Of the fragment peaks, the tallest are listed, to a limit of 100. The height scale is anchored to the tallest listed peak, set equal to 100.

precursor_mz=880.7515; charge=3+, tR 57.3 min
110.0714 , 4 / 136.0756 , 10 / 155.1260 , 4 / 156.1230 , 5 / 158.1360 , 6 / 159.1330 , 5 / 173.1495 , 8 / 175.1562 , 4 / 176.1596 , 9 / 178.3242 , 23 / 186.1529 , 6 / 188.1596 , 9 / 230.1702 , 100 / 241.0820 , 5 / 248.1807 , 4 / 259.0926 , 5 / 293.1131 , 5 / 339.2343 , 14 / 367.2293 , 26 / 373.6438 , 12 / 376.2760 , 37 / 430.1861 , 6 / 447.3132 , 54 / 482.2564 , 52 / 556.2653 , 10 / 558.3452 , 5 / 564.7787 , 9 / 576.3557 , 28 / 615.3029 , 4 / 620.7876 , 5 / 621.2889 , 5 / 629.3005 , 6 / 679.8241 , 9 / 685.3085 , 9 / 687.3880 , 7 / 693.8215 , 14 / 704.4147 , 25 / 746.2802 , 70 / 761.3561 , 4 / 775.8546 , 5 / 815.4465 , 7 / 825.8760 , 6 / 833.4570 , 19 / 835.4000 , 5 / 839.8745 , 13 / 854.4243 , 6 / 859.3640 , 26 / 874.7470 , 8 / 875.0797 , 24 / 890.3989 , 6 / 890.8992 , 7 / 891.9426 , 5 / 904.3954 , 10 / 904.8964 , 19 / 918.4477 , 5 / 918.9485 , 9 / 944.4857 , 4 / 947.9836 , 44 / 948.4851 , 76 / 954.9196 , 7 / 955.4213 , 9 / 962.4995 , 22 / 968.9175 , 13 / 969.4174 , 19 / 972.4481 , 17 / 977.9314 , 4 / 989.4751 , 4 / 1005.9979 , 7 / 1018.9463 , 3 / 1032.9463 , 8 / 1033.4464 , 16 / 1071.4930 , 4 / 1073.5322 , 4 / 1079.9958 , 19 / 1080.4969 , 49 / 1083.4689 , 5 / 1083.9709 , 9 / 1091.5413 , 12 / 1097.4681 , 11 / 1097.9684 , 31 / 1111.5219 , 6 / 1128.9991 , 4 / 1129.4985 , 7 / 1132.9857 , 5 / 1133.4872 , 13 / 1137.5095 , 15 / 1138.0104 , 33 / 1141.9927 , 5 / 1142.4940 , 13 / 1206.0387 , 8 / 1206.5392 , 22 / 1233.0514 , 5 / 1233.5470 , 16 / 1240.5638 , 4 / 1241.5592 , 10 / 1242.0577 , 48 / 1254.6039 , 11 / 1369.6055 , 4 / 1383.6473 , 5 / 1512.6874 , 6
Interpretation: [+229.1629]-HDC[+45.9877]DLLREQ[+0.9840]YEEEQEAK[+229.1629] (confidence 0.99)
Chemical formula: C105[13C]8H176N26[15N]2O40S2 | Error: +2.9 ppm | Bonds covered: 15 of 16 | Order not shown by the fragments: C3-D4
Annotated peaks: 376.2760 = y1 +K[+229.1629]; 447.3132 = y2 +A; 576.3557 = y3 +E; 704.4147 = y4 +Q; 833.4570 = y5 +E; 962.4995 = y6 +E; 1091.5413 = y7 +E; 1254.6039 = y8 +Y; 1383.6473 = y9 +Q[+0.9840]; 1512.6874 = y10 +E; 947.9836 = y13++ +LLR; 1079.9958 = y15++ +C[+45.9877]D; 1137.5095 = y16++ +D; 367.2293 = b1 +[+229.1629]-H; 482.2564 = b2 +D; 746.2802 = b4 +C[+45.9877]D; 373.6438 = b4++; 859.3640 = b5 +L; 430.1861 = b5++; 972.4481 = b6 +L; 564.7787 = b7++ +R; 629.3005 = b8++ +E; 693.8215 = b9++ +Q[+0.9840]; 839.8745 = b11++ +YE; 904.3954 = b12++ +E; 968.9175 = b13++ +E; 1032.9463 = b14++ +Q; 1097.4681 = b15++ +E; 1132.9857 = b16++ +A; 558.3452 = y3-H2O; 687.3880 = y4-NH3; 815.4465 = y5-H2O; 944.4857 = y6-H2O; 1073.5322 = y7-H2O; 1128.9991 = y16-NH3++; 1111.5219 = b7-NH3; 556.2653 = b7-NH3++; 1240.5638 = b8-NH3; 620.7876 = b8-NH3++; 1369.6055 = b9-NH3; 685.3085 = b9-NH3++; 339.2343 = a1; 874.7470 = prec-H2O+++; 875.0797 = prec-NH3+++; 241.0820 = internal EQ[+0.9840]-H2O; 259.0926 = internal EQ[+0.9840]; 293.1131 = internal Q[+0.9840]Y; 110.0714 = Imm-H; 136.0756 = Imm-Y; 230.1702 = tag ion; 621.2889 = b8-NH3++ isotope; 904.8964 = b12++ isotope; 948.4851 = y13++ isotope; 969.4174 = b13++ isotope; 1033.4464 = b14++ isotope; 1129.4985 = y16-NH3++ isotope; 1138.0104 = y16++ isotope

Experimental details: The material is from Mus musculus. The sample: strain: C57BL/6J; material: quadriceps muscle; extract: TiO2 phosphopeptide enrichment (acetyl-lysine flow-through); sex: male; mixed groups: young, aged, aged + Corylin, pooled reference. The digesting enzyme was trypsin. The peptides were measured on Orbitrap Fusion Lumos.